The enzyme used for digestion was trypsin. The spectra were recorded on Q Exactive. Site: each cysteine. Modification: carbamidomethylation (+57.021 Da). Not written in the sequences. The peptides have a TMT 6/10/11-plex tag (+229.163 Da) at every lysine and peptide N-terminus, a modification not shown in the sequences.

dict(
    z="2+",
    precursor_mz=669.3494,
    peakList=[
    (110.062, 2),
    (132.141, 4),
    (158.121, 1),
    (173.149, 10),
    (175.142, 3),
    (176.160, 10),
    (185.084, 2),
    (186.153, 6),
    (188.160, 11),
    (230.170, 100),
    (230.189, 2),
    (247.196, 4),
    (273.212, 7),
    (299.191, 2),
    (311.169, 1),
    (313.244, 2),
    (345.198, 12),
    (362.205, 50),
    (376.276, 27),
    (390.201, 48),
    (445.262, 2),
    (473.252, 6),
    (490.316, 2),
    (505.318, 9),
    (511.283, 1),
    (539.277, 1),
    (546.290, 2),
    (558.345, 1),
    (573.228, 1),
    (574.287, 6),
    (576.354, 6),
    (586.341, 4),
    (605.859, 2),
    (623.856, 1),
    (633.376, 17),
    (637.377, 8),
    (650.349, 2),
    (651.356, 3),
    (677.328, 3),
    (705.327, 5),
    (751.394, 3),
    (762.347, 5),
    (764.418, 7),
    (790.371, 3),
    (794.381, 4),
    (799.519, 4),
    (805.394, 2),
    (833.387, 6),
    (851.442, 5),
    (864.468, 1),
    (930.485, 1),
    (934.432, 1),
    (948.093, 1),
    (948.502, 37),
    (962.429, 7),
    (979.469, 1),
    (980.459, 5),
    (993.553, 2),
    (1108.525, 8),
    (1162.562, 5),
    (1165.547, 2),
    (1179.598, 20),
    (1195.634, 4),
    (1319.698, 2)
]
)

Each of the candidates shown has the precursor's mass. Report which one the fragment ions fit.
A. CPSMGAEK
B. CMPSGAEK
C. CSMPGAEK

The answer is CPSMGAEK, option A. Compare the matched b and y ions: 13 for A, 10 for B and 10 for C.

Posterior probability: 99%
Identified fragments: 230.170: tag ion, 362.205: a1, 376.276: y1, 390.201: b1, 505.318: y2, 546.290: a3, 558.345: y3-H2O, 574.287: b3, 576.354: y3, 633.376: y4, 677.328: a4, 705.327: b4, 762.347: b5, 764.418: y5, 805.394: a6, 833.387: b6, 851.442: y6, 930.485: y7-H2O, 934.432: a7, 948.502: y7, 962.429: b7